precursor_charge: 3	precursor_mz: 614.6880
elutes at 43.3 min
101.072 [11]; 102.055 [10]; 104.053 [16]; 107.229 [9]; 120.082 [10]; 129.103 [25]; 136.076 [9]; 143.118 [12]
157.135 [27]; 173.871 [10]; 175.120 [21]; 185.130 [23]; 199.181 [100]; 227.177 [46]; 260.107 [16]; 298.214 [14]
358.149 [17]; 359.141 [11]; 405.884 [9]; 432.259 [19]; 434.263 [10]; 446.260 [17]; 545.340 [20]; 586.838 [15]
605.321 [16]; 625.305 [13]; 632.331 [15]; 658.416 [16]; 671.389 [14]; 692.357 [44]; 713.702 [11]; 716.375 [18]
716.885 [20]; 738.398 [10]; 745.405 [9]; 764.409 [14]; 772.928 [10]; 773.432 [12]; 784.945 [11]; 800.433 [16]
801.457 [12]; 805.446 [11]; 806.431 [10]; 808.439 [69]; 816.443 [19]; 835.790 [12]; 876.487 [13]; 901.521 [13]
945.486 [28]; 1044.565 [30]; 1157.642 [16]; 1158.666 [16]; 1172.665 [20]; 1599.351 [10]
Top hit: LIALMQKVEALADEGIK
Reliability: secure, 99%
Other candidates: none found
Mods: none
Formula: C82H144N20O25S
Precursor mass error: +4.9 ppm
Backbone bonds with an ion: 10 of 16
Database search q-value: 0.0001
Source protein: Rubredoxin-like domain-containing protein (SAMN02745219_03240, A0A1M6LTJ8)
Location: 55-71
Order taken from the database: M5-Q6, A12-D13, E14-K17
Assigned peaks: 199.181: a(2); 808.439: y(15)^2; 227.177: b(2); 1044.565: y(10); 945.486: y(9); 157.135: int IA-CO; 129.103: y(1)-H2O; 185.130: int IA; 1172.665: y(11); 816.443: y(8); 716.375: y(13)^2; 446.260: y(4); 260.107: int MQ; 104.053: M immonium; 586.838: y(11)^2; 632.331: y(6); 764.409: y(14)-NH3^2; 298.214: b(3); 773.432: y(14)^2 iso1; 101.072: Q immonium; 102.055: E immonium; 772.928: y(14)^2; 745.405: y(7)

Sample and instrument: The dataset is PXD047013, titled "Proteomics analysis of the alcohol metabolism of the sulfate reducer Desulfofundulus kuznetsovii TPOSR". Sampled organism(s): Desulfofundulus sp. TPOSR. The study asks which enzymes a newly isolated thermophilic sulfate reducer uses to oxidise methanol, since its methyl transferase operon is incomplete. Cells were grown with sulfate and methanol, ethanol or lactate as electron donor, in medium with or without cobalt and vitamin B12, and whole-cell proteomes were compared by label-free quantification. Experimental condition: strain: TPOSR (DSM 110707); genome: GCF_011393055.1; material: cells; treatment: lactate (20 mM) as electron donor; time: mid-exponential phase. The digesting enzyme was trypsin. How were the spectra acquired? On Orbitrap Exploris 480, using HCD.